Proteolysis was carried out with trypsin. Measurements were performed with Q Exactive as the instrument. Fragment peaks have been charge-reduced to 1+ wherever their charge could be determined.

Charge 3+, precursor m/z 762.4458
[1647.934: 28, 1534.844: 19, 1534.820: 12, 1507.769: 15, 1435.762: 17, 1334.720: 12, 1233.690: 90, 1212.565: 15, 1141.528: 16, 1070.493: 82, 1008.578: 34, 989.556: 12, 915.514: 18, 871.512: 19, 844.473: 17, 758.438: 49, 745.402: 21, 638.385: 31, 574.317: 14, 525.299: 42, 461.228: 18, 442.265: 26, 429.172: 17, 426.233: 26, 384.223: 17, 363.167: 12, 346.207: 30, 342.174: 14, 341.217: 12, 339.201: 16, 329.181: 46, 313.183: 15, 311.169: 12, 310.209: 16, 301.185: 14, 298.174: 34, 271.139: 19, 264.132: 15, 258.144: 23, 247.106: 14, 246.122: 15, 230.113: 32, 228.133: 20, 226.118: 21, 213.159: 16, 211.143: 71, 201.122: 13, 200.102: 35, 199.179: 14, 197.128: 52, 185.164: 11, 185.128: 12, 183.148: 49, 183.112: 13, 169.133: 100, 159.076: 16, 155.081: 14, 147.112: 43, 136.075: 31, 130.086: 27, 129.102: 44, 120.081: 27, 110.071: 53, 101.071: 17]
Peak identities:
- 147.112: y1 +K
- 346.207: y3 +AQ
- 461.228: y4 +D
- 574.317: y5 +L
- 758.438: y7 +AL
- 871.512: y8 +I
- 1008.578: y9 +H
- 1233.690: y11 +PQ
- 1334.720: y12 +T
- 1534.844: y14 +VT
- 1647.934: y15 +I
- 211.143: b2 +IP
- 310.209: b3 +V
- 638.385: b7
- 129.102: y1-18
- 130.086: y1-17
- 258.144: y2-17
- 329.181: y3-17
- 183.148: a2
- 159.076: int. TG
- 169.133: int. PV-28
- 183.112: int. VT-18
- 185.128: int. IA
- 185.164: int. VI-28
- 197.128: int. PV
- 200.102: int. AQ
- 201.122: int. VT
- 213.159: int. VI
- 226.118: int. PQ
- 228.133: int. GAV
- 230.113: int. TGA
- 298.174: int. PVT
- 341.217: int. GAVI
- 426.233: int. PVTGA
- 525.299: int. PVTGAV
- 101.071: immonium Q
- 110.071: immonium H
Rank 1: IPVTGAVIVTTPQHIALLDAQK - almost certain
Modifications: none
Elemental formula: C104H177N27O30
Matched intensity: 70%
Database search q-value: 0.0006
Precursor neutral mass: 2284.316 Da
Order not fixed by the main ion series: I1-P2, T4-V7, V9-T10, P12-Q13, A16-L17, A20-Q21